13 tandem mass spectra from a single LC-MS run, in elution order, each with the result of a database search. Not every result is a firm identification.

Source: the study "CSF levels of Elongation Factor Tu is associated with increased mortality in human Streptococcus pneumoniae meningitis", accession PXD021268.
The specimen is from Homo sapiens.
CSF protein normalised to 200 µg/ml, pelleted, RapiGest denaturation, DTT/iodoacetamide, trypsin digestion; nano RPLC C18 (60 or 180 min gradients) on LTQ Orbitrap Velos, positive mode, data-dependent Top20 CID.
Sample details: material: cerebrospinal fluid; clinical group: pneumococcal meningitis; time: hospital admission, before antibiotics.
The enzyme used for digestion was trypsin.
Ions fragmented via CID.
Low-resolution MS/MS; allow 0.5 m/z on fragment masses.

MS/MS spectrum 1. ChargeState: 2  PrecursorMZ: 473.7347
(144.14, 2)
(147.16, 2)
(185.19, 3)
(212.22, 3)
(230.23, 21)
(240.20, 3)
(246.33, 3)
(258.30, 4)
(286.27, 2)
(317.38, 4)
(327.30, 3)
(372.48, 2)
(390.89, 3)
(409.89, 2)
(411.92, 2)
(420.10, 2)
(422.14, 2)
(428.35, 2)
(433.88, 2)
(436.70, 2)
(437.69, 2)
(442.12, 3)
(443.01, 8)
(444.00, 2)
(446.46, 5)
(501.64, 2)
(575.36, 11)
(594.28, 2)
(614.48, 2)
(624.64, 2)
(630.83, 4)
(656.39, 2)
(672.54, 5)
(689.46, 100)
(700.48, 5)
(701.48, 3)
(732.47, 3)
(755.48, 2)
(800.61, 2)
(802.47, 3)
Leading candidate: (cam)-SLNEEAVK
Reliability: moderate
Other candidates: -
Peak assignments: y6 (689.46), a2 (230.23), y5 (575.36), y4 (446.46), y6-NH3 (672.54), y3 (317.38), b2 (258.30), y2 (246.33), b2-H2O (240.20), b6 (701.48), y7 (802.47), y4-H2O (428.35), b7 (800.61), y1 (147.16)

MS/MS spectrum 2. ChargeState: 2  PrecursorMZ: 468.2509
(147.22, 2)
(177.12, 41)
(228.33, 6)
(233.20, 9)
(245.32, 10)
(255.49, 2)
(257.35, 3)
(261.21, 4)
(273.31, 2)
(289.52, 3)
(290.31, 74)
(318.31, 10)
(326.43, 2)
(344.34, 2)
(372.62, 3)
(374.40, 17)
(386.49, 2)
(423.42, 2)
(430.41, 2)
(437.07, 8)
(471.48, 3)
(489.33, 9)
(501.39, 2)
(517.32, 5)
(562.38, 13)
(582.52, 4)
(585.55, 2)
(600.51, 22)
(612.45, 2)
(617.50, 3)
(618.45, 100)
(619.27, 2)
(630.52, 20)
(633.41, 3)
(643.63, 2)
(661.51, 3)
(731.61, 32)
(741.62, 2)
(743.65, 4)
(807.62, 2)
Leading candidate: not identified

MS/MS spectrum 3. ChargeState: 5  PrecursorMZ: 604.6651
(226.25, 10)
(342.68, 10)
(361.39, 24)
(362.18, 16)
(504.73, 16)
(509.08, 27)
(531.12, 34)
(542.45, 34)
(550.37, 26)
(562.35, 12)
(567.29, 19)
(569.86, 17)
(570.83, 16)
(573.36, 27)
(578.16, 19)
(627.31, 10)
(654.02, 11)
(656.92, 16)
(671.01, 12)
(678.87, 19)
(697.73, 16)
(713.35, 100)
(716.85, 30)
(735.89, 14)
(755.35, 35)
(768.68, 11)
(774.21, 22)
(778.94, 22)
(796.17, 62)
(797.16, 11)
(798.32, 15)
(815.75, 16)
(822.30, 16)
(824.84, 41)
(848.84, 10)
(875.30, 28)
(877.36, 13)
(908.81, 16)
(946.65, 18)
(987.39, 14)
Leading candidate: not identified

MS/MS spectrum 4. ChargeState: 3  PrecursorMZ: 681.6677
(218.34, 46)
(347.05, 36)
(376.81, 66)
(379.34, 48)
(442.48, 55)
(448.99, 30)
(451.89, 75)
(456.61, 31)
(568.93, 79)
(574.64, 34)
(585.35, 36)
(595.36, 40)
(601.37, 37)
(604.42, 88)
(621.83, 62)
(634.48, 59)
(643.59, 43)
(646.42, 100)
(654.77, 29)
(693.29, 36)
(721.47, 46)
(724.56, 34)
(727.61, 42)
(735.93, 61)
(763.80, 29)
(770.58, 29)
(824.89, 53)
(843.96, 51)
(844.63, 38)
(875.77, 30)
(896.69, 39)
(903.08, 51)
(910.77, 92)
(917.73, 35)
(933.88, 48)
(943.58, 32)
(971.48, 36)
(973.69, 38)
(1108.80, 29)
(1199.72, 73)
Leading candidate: none found

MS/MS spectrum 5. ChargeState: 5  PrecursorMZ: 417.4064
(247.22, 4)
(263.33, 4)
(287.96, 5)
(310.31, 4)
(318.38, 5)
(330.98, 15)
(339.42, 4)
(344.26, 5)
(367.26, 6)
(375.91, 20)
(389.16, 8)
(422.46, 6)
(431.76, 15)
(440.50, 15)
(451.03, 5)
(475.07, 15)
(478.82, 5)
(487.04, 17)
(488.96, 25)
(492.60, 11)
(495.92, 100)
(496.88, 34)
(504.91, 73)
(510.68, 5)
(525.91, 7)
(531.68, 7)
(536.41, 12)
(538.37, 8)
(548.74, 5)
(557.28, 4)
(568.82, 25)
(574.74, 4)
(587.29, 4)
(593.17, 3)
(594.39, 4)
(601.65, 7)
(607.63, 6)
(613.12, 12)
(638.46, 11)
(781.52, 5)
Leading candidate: VFDEFKPLVEEPQNLIK with a potassium ion in place of a proton (+37.956 Da) (unlocalised)
Reliability: strong
Other candidates: -
From protein: Albumin (ALB, P02768)
Protein's organism: Homo sapiens
Peak assignments: y8-H2O²⁺ (495.92), y8²⁺ (504.91), b8²⁺ (488.96), y7²⁺ (440.50), y15³⁺ (613.12), b5 (638.46), b9²⁺ (538.37), b2 (247.22)

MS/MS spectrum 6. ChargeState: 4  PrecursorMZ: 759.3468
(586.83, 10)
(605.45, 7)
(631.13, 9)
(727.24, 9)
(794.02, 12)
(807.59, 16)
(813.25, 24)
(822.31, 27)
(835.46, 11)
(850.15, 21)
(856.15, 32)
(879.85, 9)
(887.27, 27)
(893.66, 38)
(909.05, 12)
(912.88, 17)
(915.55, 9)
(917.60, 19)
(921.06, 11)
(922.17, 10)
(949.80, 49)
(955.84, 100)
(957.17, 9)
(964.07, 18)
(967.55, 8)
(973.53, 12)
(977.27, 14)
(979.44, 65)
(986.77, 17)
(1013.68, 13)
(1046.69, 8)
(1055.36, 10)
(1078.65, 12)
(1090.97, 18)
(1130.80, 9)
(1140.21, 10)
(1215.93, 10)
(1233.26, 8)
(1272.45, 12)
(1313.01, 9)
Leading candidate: VADALTNAVAHVDDMPNALSALSDLHAHK plus a potassium ion in place of a proton (+37.956 Da), site not determined
Reliability: strong
Other candidates: -
From protein: Hemoglobin subunit alpha (HBA1, P69905)
Protein's organism: Homo sapiens
Peak assignments: y27³⁺ (955.84), b19²⁺ or y28³⁺ (979.44), y25³⁺ (893.66), y24³⁺ (856.15), b17²⁺ (887.27), y23³⁺ (822.31), y20²⁺ (1090.97), y18²⁺ (986.77), y7 (807.59), b20-H2O²⁺ (1013.68), b25²⁺ (1272.45), y10 (1078.65), y19²⁺ (1055.36), y16³⁺ (586.83), y21²⁺ (1140.21), b24²⁺ (1215.93), y16²⁺ (879.85), y5 (605.45)

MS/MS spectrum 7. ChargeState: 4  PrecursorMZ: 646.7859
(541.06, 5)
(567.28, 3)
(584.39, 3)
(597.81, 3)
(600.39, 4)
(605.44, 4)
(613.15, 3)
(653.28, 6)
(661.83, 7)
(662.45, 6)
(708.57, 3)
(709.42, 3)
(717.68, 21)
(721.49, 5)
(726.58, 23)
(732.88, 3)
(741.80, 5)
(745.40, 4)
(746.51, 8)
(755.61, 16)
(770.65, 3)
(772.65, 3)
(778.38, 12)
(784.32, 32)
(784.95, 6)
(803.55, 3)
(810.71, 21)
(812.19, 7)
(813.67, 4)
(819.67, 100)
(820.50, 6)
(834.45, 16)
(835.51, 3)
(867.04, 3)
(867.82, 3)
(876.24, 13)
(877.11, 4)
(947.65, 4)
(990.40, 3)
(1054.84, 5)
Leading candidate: SM(ox)GGKEDLIWELLNQAQEHFGK and a calcium ion in place of two protons (+37.947 Da), position not fixed by the fragments
Reliability: strong
Other candidates: -
From protein: Serotransferrin (TF, P02787)
Protein's organism: Homo sapiens
Peak assignments: y13²⁺ (819.67), y20³⁺ (784.32), y12²⁺ (726.58), y13-H2O²⁺ (810.71), y12-H2O²⁺ (717.68), b8 (834.45), y14²⁺ (876.24), y20-H2O³⁺ (778.38), y18³⁺ (746.51), b7 (721.49), y17²⁺ (1054.84), b9 (947.65), b8+i (835.51)

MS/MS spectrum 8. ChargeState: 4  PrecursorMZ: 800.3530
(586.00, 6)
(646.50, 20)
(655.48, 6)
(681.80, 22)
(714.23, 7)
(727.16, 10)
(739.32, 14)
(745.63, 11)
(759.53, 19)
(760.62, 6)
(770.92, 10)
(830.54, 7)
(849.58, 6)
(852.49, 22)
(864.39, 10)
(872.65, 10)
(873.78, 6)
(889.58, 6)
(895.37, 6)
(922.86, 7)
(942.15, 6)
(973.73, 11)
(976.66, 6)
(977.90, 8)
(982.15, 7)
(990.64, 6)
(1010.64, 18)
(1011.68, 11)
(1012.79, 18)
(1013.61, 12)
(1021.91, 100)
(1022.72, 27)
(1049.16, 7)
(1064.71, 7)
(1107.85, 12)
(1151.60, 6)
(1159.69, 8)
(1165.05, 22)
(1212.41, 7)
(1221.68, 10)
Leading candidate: DVDKEFYLFPTVFDENESLLLEDNIR with a calcium ion in place of two protons (+37.947 Da) (unlocalised)
Reliability: weak
Other candidates: -
Peak assignments: y17²⁺ (1021.91), y5 (646.50), y6 (759.53), b8 (1010.64), y17-H2O²⁺ (1012.79), b18²⁺ (1107.85), b8+i (1011.68), y7 (872.65), y15²⁺ (922.86), y6+i (760.62), y7+i (873.78), y19²⁺ (1151.60)

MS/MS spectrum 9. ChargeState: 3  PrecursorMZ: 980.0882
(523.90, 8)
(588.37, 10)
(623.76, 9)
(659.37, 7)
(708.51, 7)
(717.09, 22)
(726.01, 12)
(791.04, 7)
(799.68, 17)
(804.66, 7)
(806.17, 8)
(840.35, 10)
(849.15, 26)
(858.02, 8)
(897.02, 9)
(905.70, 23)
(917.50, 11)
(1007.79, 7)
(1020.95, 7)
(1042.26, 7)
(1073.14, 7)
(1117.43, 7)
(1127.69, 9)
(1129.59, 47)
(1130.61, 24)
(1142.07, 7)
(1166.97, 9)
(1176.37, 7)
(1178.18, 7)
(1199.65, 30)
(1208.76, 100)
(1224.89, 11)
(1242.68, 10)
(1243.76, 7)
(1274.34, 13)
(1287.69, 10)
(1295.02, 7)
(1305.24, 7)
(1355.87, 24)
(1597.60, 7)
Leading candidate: EVYMPSSIFQDDFVIPDISEPGTWK with a calcium ion in place of two protons (+37.947 Da) (unlocalised)
Reliability: weak
Other candidates: -
Peak assignments: y21²⁺ (1208.76), y10 (1129.59), y21-H2O²⁺ (1199.65), b14²⁺ (849.15), y10+i (1130.61), y23²⁺ (1355.87), b15²⁺ (905.70), b12-H2O²⁺ (717.09), b13²⁺ (799.68), y22²⁺ (1274.34), b12²⁺ (726.01), y8 (917.50), b21²⁺ (1224.89), y11 (1242.68), y5 (588.37), b20-H2O²⁺ (1166.97), b13 (1597.60), y18²⁺ (1073.14), y11+i (1243.76)

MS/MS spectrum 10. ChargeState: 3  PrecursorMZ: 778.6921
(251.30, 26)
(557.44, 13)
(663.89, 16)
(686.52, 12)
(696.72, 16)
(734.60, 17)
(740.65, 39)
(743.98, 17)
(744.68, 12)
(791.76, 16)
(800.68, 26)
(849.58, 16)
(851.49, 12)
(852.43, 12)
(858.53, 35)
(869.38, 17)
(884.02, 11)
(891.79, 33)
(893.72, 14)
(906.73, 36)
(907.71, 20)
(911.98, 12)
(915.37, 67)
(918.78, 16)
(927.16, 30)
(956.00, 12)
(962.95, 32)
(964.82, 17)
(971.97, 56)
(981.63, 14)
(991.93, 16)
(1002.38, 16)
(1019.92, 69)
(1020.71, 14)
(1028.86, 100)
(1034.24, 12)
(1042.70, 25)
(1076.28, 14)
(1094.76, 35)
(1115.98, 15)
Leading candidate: unassigned

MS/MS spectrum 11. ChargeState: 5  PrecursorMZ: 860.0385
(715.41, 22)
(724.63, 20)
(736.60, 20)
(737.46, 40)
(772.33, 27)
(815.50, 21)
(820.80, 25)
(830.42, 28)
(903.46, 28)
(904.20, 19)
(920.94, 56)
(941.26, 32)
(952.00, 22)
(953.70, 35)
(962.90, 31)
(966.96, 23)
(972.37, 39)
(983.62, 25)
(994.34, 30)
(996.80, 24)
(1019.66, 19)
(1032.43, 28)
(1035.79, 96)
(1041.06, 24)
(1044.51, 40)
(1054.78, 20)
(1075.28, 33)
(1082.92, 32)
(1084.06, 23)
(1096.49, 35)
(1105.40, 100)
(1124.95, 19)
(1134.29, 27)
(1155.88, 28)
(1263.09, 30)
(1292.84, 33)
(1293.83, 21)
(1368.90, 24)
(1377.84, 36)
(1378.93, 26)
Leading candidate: LLSHC(cam)LLVTLAAHLPAEFTPAVHASLDKFLASVSTVLTSK, carrying a calcium ion in place of two protons (+37.947 Da) at an undetermined site
Reliability: weak
Other candidates: -
Peak assignments: y21²⁺ or y11 (1105.40), b19²⁺ (1044.51), y21³⁺ (737.46), y26²⁺ (1377.84), b12 (1292.84), b18²⁺ (994.34), y9-H2O or y17²⁺ (903.46), y22²⁺ (1155.88), b14²⁺ (772.33), b15²⁺ (820.80), y26-H2O²⁺ (1368.90), b13²⁺ (715.41), b9-H2O (1019.66)

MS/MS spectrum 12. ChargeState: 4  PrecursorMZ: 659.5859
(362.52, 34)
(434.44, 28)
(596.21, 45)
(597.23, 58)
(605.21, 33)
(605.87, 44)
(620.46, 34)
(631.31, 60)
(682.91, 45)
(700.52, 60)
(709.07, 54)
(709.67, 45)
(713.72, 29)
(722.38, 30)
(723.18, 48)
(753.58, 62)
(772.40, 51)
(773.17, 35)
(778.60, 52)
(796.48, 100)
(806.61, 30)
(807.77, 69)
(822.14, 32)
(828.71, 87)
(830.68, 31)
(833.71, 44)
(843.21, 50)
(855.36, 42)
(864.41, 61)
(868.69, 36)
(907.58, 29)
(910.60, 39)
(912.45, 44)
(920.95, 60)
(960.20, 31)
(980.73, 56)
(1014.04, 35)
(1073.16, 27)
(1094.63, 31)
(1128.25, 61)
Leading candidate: LHLETDSLALVALGALDTALYAAGSK plus a sodium ion in place of a proton (+21.982 Da), site not determined
Reliability: weak
Other candidates: -
Peak assignments: b7 (796.48), y17²⁺ (828.71), y18²⁺ (864.41), y19²⁺ (920.95), b9 (980.73), y16²⁺ (772.40), y7 or b6 (709.67), y6 (596.21), y4 (362.52), y15²⁺ (722.38), y15-H2O²⁺ (713.72)

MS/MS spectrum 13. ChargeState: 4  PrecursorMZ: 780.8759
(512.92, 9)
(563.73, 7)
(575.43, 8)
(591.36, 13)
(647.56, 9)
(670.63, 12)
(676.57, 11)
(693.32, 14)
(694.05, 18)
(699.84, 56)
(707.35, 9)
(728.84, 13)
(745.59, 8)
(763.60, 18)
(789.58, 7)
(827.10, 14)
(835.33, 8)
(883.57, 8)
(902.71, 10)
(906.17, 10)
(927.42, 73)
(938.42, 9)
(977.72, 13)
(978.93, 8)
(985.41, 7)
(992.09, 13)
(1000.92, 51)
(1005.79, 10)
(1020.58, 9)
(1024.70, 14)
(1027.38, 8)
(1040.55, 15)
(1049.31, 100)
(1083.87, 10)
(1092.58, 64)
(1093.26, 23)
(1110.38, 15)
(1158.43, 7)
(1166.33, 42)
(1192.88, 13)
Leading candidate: no reliable match